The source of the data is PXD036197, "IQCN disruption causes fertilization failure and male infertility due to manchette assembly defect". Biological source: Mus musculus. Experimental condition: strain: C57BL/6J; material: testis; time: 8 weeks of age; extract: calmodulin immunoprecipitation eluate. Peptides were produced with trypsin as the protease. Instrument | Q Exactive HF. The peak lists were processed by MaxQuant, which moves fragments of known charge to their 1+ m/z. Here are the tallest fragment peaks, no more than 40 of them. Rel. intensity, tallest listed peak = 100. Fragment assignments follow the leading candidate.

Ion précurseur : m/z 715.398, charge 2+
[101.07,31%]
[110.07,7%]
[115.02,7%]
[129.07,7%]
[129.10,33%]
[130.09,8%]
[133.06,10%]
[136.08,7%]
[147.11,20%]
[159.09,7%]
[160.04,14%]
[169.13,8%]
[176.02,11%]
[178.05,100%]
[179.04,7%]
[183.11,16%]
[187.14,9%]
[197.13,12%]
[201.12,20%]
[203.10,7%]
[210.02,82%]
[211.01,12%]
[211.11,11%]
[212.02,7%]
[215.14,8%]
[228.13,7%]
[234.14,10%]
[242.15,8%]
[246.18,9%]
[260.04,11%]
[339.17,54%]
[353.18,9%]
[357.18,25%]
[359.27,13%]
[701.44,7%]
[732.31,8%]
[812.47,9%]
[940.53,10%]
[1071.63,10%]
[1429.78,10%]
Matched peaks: y1-H2O+ at 129.10, Imm-Q at 101.07, y1+ at 147.11, y2+ at 234.14, y1-NH3+ at 130.09
Peptide: KLEVQ(deam)LQDLQSK 0.15; else KLEVQLQDLQ(deam)SK 0.15; else KLEVQLQ(deam)DLQSK 0.15
Precursor neutral mass: 1428.781 Da